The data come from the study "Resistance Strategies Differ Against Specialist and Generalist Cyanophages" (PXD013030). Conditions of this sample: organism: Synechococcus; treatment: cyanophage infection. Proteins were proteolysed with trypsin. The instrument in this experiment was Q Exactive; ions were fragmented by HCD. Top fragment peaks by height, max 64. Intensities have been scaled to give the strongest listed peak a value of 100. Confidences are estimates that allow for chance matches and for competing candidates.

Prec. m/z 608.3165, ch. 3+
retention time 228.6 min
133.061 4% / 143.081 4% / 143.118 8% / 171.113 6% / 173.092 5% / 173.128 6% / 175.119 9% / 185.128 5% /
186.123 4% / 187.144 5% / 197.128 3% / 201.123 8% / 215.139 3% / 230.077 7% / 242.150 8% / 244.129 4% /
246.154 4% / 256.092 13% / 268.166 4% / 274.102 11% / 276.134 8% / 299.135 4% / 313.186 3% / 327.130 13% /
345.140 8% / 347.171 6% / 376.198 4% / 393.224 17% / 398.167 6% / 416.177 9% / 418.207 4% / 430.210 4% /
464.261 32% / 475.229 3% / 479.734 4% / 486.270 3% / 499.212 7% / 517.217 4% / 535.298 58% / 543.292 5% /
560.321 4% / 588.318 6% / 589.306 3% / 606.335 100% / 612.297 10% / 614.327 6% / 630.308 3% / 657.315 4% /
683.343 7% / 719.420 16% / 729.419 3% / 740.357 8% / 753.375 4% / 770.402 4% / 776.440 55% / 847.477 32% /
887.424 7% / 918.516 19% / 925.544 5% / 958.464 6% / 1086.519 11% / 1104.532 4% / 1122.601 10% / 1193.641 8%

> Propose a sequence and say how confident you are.
GDTAATIAGFAAGIAAAFAR [very high, 99%]

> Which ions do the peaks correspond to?
143.08 int AA | 143.12 int GI-CO | 171.11 int GI | 173.09 int TA | 175.12 y1+ | 185.13 int IA | 187.14 int TI-CO | 197.13 int TI-H2O | 215.14 int TI | 242.15 int IAG | 244.13 int TAA | 246.15 y2+ | 256.09 b3-H2O+ | 274.10 b3+ | 276.13 int AGF | 313.19 int AAGI | 327.13 b4-H2O+ | 345.14 b4+ | 347.17 int AGFA | 376.20 y3-NH3+ | 393.22 y3+ | 398.17 b5-H2O+ | 416.18 b5+ | 464.26 y4+ | 499.21 b6-H2O+ | 535.30 y5+ | 589.31 y6-NH3+ | 606.34 y6+ | 612.30 b7-H2O+ | 630.31 b7+ | 719.42 y7+ | 740.36 b9-H2O+ | 776.44 y8+ | 847.48 y9+ | 887.42 b10-H2O+ | 918.52 y10+ | 958.46 b11-H2O+ | 1086.52 b13-H2O+ | 1104.53 b13+ | 1122.60 y12+ | 1193.64 y13+

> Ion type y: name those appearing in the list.
y1, y2, y3, y4, y5, y6, y7, y8, y9, y10, y12 and y13.